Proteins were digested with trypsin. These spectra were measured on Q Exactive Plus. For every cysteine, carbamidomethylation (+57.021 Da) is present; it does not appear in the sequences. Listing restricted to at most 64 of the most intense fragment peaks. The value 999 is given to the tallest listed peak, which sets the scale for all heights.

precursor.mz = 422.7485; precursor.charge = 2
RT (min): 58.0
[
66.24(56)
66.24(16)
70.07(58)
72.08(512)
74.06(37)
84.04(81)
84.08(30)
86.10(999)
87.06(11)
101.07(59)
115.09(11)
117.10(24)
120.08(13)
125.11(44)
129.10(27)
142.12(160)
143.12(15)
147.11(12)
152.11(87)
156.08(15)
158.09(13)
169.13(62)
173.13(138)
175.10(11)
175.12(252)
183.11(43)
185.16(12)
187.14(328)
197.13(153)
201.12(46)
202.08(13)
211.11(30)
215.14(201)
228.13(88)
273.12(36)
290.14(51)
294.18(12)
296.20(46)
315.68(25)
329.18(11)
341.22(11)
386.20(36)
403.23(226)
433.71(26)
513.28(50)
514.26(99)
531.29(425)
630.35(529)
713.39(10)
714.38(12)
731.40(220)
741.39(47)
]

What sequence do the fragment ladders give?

The precursor appears at m/z 422.7485 with charge 2+; its neutral mass is 843.482 Da.

Here is the y series, read from the C-terminus and starting from water plus a proton (19.018):
y1 175.12: +156.10 = R
y2 290.14: +115.02 = D
y3 403.23: +113.09 = L/I
y 630.35: +227.12 = a gap that fits A + R, or L/I + N, or Q + V (order open)
y 731.40: +101.05 = T
Remainder from the last y ion to MH+: 113.09 = L/I

Series: b; read from: N-terminus; start: a proton (1.007):
b2 215.14: +214.13 = a gap that fits L/I + T (order open)
b 329.18: +114.04 = possibly N, or G + G

Joining the ladders at b 329.18 and y 403.23: 113.09 = L/I

Partial sequence: LT[114.04 Da]LLDR. Each L may be isoleucine.

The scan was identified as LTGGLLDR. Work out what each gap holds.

Gap 114.04 -> GG (114.043)
Calculated mass 843.481 Da; observed 843.482 Da.

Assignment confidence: 99%
Peak identities: {"74.06": "imm(T)", "86.10": "imm(L/I)", "158.09": "y1-NH3", "175.12": "y1", "187.14": "a2", "197.13": "b2-H2O", "215.14": "b2", "228.13": "internal GGL", "273.12": "y2-NH3", "290.14": "y2", "315.68": "y6++", "329.18": "b4", "341.22": "internal GGLL", "386.20": "y3-NH3", "403.23": "y3", "630.35": "y6", "713.39": "y7-H2O", "714.38": "y7-NH3", "731.40": "y7"}